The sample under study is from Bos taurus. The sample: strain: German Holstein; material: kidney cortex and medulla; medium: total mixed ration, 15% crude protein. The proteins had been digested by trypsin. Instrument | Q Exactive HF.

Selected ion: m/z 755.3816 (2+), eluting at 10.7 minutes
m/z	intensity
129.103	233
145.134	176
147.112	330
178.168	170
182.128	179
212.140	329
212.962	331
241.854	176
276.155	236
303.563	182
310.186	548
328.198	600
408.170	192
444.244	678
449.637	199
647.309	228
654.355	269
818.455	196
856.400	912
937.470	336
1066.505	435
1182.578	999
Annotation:
ion	m/z
y1-H2O	129.103
y1	147.112
b2-H2O	182.128
y2	276.155
b3-H2O	310.186
b3	328.198
y4	444.244
b6	654.355
y8	856.400
b9	937.470
b10	1066.505
Candidates:
#1 KAQPTQPADEPAEK, probability 0.90
Elemental formula: C64H104N18O24; Monoisotopic mass: 1508.7471 Da; Mass error: +1.0 ppm; Explained intensity: 60%; Bonds covered: 6 of 13; Protein: Proteasome subunit alpha type-1 (PSMA1, Q3T0X5); Protein positions: 243-256; Observed mass: 1508.749 Da